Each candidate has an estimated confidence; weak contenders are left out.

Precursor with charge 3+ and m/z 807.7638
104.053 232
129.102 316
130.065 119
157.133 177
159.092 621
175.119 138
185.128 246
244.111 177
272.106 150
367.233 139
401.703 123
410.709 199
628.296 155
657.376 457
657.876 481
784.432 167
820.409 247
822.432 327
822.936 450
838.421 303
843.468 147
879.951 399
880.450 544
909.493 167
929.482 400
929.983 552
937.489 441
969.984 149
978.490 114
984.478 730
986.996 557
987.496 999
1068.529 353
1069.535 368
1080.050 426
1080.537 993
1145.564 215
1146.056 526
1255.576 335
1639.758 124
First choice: ALVTVGIKPTWPC[Propionamide]PSYGYIER [40%]
Precursor neutral mass: 2420.270 Da
Matched peaks:
104.053 232 unknown
129.102 316 unknown
130.065 119 unknown
157.133 177 a2
159.092 621 W immonium
175.119 138 y1
185.128 246 b2
244.111 177 unknown
272.106 150 unknown
367.233 139 b4-H2O
401.703 123 unknown
410.709 199 unknown
628.296 155 y10^2
657.376 457 unknown
657.876 481 unknown
784.432 167 unknown
820.409 247 unknown
822.432 327 unknown
822.936 450 unknown
838.421 303 unknown
843.468 147 unknown
879.951 399 unknown
880.450 544 unknown
909.493 167 unknown
929.482 400 unknown
929.983 552 unknown
937.489 441 unknown
969.984 149 unknown
978.490 114 unknown
984.478 730 y8
986.996 557 unknown
987.496 999 unknown
1068.529 353 unknown
1069.535 368 y18^2
1080.050 426 unknown
1080.537 993 unknown
1145.564 215 unknown
1146.056 526 unknown
1255.576 335 y10
1639.758 124 y13

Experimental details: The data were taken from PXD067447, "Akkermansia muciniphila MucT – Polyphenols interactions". Sample: Akkermansia muciniphila ATCC BAA-835. Sample details: strain: MucT (ATCC BAA-835); material: cells; medium: basal medium; treatment: vehicle control; time: 12 h. The sample was digested using trypsin. The instrument was Orbitrap Exploris 480, and the fragmentation method was HCD.